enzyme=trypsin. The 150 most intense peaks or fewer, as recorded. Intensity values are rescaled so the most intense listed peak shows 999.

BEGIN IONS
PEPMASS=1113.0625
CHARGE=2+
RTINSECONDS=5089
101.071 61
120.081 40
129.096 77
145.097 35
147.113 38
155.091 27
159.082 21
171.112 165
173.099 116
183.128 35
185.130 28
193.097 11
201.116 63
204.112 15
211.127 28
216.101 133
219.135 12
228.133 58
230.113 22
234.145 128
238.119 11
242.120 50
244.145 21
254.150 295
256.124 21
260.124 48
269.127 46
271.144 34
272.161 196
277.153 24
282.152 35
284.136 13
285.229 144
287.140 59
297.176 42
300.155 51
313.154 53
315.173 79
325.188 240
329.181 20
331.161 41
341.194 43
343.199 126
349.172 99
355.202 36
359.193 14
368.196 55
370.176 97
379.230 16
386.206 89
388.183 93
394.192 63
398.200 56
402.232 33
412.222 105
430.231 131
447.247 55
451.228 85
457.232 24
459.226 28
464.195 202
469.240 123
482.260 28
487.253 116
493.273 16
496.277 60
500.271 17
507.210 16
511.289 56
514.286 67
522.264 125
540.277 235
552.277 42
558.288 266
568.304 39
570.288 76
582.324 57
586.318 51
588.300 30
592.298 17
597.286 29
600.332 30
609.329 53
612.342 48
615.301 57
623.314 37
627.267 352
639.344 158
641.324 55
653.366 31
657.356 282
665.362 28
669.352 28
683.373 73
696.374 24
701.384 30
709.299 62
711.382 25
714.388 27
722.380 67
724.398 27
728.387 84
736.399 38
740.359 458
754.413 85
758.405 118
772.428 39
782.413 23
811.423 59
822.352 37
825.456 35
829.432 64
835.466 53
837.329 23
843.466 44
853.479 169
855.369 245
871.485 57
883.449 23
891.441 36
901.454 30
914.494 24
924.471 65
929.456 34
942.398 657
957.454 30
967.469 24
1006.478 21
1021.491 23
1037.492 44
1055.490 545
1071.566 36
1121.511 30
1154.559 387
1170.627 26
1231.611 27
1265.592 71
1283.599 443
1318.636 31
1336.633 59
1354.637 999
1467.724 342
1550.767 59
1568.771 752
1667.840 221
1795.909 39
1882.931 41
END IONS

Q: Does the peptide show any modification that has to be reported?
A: No, there is none to report.

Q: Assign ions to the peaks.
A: 147.113 = y1 +K | 234.145 = y2 +S | 349.172 = y3 +D | 464.195 = y4 +D | 627.267 = y5 +Y | 855.369 = y7 +DL | 942.398 = y8 +S | 1055.490 = y9 +I | 1154.559 = y10 +V | 1283.599 = y11 +E | 1354.637 = y12 +A | 1467.724 = y13 +I | 1568.771 = y14 +T | 1667.840 = y15 +V | 1795.909 = y16 +Q | 1882.931 = y17 +S | 171.112 = b2 +AV | 272.161 = b3 +T | 343.199 = b4 +A | 430.231 = b5 +S | 558.288 = b6 +Q | 657.356 = b7 +V | 758.405 = b8 +T | 871.485 = b9 +I | 1071.566 = b11 +AE | 1170.627 = b12 +V | 331.161 = y3-H2O | 1265.592 = y11-H2O | 1336.633 = y12-H2O | 1550.767 = y14-H2O | 254.150 = b3-H2O | 325.188 = b4-H2O | 412.222 = b5-H2O | 540.277 = b6-H2O | 639.344 = b7-H2O | 853.479 = b9-H2O | 402.232 = a5 | 185.130 = int. IA | 228.133 = int. QV | 260.124 = int. TAS | 277.153 = int. LY | 300.155 = int. AEV | 329.181 = int. QVT | 359.193 = int. VTAS | 386.206 = int. ASQV | 388.183 = int. TASQ | 507.210 = int. DLYD | 101.071 = Q immonium

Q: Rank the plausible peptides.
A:
  AVTASQVTIAEVISDLYDDSK [confident]

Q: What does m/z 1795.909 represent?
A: The peak at m/z 1795.909 is y16: the last 16 residues (QVTIAEVISDLYDDSK), charge 1+.